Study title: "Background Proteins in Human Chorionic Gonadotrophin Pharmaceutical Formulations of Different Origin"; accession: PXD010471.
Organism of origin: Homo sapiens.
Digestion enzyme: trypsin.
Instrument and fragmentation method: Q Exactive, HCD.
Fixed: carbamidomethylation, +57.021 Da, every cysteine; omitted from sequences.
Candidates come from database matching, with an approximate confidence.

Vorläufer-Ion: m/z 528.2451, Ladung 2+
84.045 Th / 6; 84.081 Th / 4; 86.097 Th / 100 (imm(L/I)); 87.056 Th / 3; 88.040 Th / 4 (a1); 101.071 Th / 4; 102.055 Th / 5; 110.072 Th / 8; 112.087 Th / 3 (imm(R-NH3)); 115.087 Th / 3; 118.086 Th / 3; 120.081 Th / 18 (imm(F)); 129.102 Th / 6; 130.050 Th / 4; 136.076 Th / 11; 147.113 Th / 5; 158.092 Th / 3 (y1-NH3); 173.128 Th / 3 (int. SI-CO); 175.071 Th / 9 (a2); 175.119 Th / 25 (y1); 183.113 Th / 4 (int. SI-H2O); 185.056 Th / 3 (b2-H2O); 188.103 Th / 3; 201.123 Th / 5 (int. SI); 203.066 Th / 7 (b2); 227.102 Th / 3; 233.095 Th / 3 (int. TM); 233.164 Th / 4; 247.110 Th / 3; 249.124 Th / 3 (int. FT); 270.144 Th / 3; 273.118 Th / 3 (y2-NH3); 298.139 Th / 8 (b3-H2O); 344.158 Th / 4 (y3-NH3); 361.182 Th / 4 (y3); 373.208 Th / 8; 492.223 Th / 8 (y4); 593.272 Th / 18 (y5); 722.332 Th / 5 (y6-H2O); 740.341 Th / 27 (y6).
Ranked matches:
- DSIFTMADR 0.99
Mods: none | Formula: C44H70N12O16S | Mass error: +0.3 ppm | Taxon: Homo sapiens | Peptide ends: one end was not made by the enzyme | Residues whose order the peaks leave open: D1-S2, A7-D8